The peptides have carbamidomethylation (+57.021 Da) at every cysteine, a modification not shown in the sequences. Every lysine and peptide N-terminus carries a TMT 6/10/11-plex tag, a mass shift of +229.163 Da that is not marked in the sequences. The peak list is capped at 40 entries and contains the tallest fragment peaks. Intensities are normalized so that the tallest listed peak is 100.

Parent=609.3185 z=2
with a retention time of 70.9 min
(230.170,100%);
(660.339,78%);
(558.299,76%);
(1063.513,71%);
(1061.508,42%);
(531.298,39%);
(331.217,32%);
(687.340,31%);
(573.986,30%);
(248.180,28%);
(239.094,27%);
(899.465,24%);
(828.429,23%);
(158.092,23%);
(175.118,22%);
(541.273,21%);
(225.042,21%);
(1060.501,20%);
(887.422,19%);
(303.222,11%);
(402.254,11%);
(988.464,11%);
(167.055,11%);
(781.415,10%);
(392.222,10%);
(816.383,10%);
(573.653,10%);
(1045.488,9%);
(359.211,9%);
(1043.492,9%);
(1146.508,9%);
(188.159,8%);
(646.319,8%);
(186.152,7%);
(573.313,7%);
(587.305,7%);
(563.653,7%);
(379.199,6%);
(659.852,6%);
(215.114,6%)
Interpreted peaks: 175.118 y1, 558.299 y6, 687.340 y7, 816.383 y8, 887.422 y9, 331.217 b1, 402.254 b2, 531.298 b3, 660.339 b4, 828.429 b6, 899.465 b7, 158.092 y1-NH3, 215.114 y2-NH3, 541.273 y6-NH3, 303.222 a1, 230.170 intact tag
Candidate: TAEEPAASGR - 99%
Modified residues: only the fixed ones
Chemical formula: C47[13C]4H85N14[15N]O19
Monoisotopic mass: 1216.6251 Da
Precursor mass error: -2.2 ppm
Protein match: Inner centromere protein (INCENP, Q9NQS7)
Precursor neutral mass: 1216.622 Da
Order not shown by the fragments: P5-A6, S8-G9

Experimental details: Organism(s): Homo sapiens. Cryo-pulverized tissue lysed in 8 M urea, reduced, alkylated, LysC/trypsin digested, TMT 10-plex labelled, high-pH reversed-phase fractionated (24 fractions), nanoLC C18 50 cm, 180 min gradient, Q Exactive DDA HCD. Recorded for this sample: material: lung tissue; clinical group: never-smoker lung adenocarcinoma without EGFR or ALK alteration; extract: tryptic peptides, high-pH reversed-phase fraction, global proteome; fraction: 1. Peptides were generated by digestion with trypsin. Acquired on Q Exactive with HCD.